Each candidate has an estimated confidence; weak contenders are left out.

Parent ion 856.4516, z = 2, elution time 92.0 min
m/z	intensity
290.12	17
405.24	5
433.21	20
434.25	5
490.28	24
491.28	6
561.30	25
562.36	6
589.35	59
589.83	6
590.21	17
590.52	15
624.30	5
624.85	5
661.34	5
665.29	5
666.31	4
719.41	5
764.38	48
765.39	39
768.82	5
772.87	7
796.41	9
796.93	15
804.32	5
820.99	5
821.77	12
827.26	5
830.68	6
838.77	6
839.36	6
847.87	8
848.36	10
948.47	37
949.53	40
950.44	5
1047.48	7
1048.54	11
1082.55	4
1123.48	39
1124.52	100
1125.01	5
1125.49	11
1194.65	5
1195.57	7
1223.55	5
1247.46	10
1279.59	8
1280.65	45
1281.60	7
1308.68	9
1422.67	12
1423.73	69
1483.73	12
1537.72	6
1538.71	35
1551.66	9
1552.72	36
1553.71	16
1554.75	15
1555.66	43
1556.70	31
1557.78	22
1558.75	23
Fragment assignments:
290.12 → y2
433.21 → b1
434.25 → b1 iso1
490.28 → b2
491.28 → b2 iso1
561.30 → a3
589.35 → b3
665.29 → y5
764.38 → y6
948.47 → b6
1047.48 → b7
1123.48 → y9
1194.65 → b8
1279.59 → y11
1422.67 → b10
1537.72 → b11
Proposed sequence: (+304.21)-QGVPFDVFLDDR (99%)
Mods: a TMTpro tag on the N-terminus
Monoisotopic mass: 1710.8902 Da
Explained intensity: 29%
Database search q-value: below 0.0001
Protein match: Putative lipoprotein (KY5_3817c, A0A291QBK1)
Protein positions: 212-223

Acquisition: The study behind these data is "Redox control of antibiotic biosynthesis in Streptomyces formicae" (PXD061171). Sample origin: Streptomyces formicae. The study examines how the formicamycin biosynthetic gene cluster in Streptomyces formicae is regulated by its pathway-specific regulators, including the redox-sensitive MarR-family repressor ForJ. Whole-cell proteomics compared wild type with a forJ deletion mutant grown on solid medium, using TMT16plex multiplexing with high-pH reversed-phase fractionation. Experimental condition: material: whole-cell biomass; medium: SFM agar; time: 5 days growth. Proteins were proteolysed with trypsin. MS/MS on Orbitrap Eclipse, fragmentation by CID. Fragments were measured at unit resolution, so match them within 0.5 m/z.